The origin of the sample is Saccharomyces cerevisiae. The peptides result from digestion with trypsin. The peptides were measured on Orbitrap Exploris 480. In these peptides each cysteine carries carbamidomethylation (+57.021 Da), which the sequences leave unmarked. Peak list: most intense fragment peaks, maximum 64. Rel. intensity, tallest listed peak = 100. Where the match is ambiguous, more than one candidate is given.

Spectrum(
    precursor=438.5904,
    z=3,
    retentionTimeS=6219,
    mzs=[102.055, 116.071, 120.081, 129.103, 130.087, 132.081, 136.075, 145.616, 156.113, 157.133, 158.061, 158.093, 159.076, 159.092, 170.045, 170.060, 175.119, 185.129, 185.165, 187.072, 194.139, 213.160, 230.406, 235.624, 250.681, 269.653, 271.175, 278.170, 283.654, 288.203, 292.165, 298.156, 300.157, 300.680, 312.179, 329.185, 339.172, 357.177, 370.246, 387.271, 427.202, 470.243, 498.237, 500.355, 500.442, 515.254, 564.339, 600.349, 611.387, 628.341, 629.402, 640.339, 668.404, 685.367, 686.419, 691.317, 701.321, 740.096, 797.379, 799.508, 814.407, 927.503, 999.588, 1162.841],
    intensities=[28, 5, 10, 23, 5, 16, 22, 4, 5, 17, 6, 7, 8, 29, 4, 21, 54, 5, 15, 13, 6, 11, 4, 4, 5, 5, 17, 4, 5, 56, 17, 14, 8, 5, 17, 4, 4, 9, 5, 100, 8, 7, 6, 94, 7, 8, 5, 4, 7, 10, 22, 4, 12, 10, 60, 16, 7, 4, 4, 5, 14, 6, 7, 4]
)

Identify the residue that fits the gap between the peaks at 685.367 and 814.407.
The step is 129.040; glutamate (E) has residue mass 129.043 and matches it.

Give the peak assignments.
y1 at 175.119, y2 at 288.203, y3 at 387.271, y3++ at 194.139, y4 at 500.355, y4++ at 250.681, y5 at 629.402, y6 at 686.419, y7 at 799.508, y9 at 999.588, y10++ at 564.339, b2++ at 158.093, b4 at 515.254, b5 at 628.341, b6 at 685.367, b7 at 814.407, b8 at 927.503, y2-NH3 at 271.175, y3-NH3 at 370.246, y5-H2O at 611.387, y6-H2O at 668.404, b2-NH3 at 298.156, b3-NH3 at 427.202, b4-NH3 at 498.237, b7-NH3 at 797.379, a5 at 600.349, int. AL-CO at 157.133, int. GE-CO at 159.076, int. AL at 185.129, int. LV-CO at 185.165, int. GE at 187.072, int. LV at 213.160, int. LGE at 300.157, int. KEA at 329.185, Imm-E at 102.055, Imm-W at 159.092

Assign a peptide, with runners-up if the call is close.
WKEALGELVIR
Match confidence: near certain

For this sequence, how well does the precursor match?
m/z (calc) = 438.5907; error = -0.7 ppm.

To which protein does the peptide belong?
Protein CBP3, mitochondrial (CBP3, P21560), residues 91 to 101.

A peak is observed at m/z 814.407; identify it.
The ion b7 gives the peak at m/z 814.407; it corresponds to the first 7 residues (WKEALGE), charge 1+.